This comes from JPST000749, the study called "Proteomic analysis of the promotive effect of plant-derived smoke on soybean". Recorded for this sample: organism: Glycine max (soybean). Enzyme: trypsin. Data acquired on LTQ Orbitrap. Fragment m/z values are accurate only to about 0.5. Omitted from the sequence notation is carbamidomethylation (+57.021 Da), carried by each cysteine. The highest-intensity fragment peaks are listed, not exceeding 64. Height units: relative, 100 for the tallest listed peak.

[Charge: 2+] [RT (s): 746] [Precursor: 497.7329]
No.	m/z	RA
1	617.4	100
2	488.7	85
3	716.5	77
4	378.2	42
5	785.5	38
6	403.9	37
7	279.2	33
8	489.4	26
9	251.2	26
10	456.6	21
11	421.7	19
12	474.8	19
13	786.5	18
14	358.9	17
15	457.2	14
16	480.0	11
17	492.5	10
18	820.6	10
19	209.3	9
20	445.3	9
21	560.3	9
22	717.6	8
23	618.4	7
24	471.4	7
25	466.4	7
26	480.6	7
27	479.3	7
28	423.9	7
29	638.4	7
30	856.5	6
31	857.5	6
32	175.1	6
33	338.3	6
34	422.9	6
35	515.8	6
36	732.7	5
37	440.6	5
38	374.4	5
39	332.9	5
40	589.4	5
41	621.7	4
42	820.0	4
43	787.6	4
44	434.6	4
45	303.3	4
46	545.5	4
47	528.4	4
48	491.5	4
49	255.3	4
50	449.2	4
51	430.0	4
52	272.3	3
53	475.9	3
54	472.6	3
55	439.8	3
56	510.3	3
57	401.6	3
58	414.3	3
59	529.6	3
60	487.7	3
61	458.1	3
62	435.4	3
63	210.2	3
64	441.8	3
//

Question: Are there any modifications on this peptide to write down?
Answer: Modifications to report: none.

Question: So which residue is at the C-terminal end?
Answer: R = arginine.

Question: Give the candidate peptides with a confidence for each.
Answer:
1. DYVGDAAQR (prob. 0.99)

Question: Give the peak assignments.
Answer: {"175.1": "y1", "251.2": "a2", "279.2": "b2", "303.3": "y2", "358.9": "y7^2", "374.4": "y3", "378.2": "b3", "435.4": "b4", "445.3": "y4", "488.7": "precursor-H2O^2", "560.3": "y5", "617.4": "y6", "618.4": "y6 isotope", "716.5": "y7", "717.6": "y7 isotope"}

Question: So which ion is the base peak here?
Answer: You are looking at y6 at m/z 617.4, which corresponds to the last 6 residues (GDAAQR), charge 1+.

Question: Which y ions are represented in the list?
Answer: y1, y2, y3, y4, y5, y6 and y7.

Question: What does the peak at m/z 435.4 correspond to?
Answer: m/z 435.4 is identified as b4, representing the first 4 residues (DYVG), charge 1+.